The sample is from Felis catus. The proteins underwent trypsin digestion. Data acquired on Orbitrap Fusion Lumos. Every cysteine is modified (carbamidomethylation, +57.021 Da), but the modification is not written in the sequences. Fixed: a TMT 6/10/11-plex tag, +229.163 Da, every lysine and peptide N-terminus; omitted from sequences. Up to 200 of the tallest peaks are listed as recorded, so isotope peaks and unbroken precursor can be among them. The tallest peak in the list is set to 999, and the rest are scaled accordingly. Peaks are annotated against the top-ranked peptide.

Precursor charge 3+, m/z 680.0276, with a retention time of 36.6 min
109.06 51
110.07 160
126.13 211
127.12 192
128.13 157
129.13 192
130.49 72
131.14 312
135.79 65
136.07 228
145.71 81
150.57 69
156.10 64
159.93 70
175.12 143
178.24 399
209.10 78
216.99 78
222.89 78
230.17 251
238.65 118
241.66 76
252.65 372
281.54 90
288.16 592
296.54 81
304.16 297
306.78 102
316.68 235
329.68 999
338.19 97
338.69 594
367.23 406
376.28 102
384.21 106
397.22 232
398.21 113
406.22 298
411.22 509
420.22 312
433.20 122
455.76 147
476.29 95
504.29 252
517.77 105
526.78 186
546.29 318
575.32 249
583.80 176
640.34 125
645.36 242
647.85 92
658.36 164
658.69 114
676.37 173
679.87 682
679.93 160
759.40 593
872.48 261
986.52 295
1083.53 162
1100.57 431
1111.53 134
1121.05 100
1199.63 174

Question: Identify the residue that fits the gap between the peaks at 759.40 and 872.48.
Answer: The residue mass of leucine or isoleucine (L/I) is 113.08, which matches the gap of 113.08.

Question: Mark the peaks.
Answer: y1 (175.12), y2 (304.16), y3 (433.20), y4 (546.29), y5 (645.36), y6 (759.40), y7 (872.48), y8 (986.52), y9 (1100.57), y10 (1199.63), b1 (367.23), b2 (504.29), b2^2+ (252.65), b3 (575.32), b3^2+ (288.16), b4 (676.37), b4^2+ (338.69), b5^2+ (420.22), b7^2+ (526.78), b8^2+ (583.80), b9^2+ (640.34), y9-17 (1083.53), b4-18 (658.36), b4-18^2+ (329.68), b5-18^2+ (411.22), b7-18^2+ (517.77), a2 (476.29), internal-HA (209.10), immonium H (110.07), immonium Y (136.07), tag ion (230.17), reporter (126.13), reporter (127.12), reporter (128.13), reporter (129.13), reporter (131.14)

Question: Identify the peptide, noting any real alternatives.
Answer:
- HHATYVNNLNVLEER (near certain, 99%)

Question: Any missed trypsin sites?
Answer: None present.